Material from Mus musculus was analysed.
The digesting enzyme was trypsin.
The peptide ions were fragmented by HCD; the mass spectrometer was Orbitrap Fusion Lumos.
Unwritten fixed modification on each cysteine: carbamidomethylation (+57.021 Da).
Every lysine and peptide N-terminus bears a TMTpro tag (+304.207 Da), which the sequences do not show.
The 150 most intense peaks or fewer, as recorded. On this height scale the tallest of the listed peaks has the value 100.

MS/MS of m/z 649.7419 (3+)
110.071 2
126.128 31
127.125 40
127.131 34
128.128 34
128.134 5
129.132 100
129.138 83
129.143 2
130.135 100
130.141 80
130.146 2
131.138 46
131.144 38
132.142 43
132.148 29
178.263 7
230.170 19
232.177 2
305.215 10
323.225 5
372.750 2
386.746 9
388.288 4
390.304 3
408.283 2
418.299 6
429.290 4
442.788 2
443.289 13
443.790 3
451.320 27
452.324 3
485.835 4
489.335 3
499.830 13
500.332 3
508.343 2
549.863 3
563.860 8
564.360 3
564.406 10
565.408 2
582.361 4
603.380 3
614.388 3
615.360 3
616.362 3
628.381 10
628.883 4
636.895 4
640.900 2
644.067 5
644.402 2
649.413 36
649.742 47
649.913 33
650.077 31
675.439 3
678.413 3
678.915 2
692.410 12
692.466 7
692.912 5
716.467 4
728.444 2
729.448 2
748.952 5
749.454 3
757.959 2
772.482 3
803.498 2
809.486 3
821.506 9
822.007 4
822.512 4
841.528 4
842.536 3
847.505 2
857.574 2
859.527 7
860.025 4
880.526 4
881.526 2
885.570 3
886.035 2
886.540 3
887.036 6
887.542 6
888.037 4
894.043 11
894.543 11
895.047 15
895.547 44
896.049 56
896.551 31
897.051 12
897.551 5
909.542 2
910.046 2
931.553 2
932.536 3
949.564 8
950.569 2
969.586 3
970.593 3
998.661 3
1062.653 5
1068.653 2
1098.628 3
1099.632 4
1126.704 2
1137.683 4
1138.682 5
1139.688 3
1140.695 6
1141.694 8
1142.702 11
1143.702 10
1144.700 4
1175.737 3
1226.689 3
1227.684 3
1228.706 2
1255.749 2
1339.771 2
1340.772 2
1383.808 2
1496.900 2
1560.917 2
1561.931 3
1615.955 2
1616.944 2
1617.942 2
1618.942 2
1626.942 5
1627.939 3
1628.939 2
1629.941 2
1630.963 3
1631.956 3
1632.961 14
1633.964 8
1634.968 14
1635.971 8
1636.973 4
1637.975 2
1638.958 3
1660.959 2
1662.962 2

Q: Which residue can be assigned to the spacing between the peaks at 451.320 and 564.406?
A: The step is 113.086; leucine or isoleucine (L/I) has residue mass 113.084 and matches it.

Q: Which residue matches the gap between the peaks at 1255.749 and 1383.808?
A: The residue mass of glutamine (Q) is 128.059, which matches the gap of 128.059.

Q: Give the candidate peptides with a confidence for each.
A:
1. KLFEEQLK 90%

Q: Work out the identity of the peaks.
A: 126.128 (reporter ion), 127.125 (reporter ion), 127.131 (reporter ion), 128.128 (reporter ion), 128.134 (reporter ion), 129.132 (reporter ion), 129.138 (reporter ion), 129.143 (reporter ion), 130.135 (reporter ion), 130.141 (reporter ion), 130.146 (reporter ion), 131.138 (reporter ion), 131.144 (reporter ion), 132.142 (reporter ion), 132.148 (reporter ion), 305.215 (tag ion), 451.320 (y1), 452.324 (y1 iso1), 563.860 (b4++), 564.360 (b4++ iso1), 564.406 (y2), 565.408 (y2 iso1), 628.381 (b5++), 628.883 (b5++ iso1), 644.067 (p-NH3+++), 644.402 (p-NH3+++ iso1), 649.742 (p+++), 650.077 (p+++ iso1), 675.439 (y3-NH3), 692.410 (b6++), 692.466 (y3), 692.912 (b6++ iso1), 748.952 (b7++), 749.454 (b7++ iso1), 803.498 (y4-H2O), 821.506 (y4), 822.512 (y4 iso1), 932.536 (y5-H2O), 1126.704 (b4), 1255.749 (b5), 1383.808 (b6), 1496.900 (b7)

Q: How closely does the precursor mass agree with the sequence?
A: The error is +0.8 ppm, given a calculated m/z of 649.7414.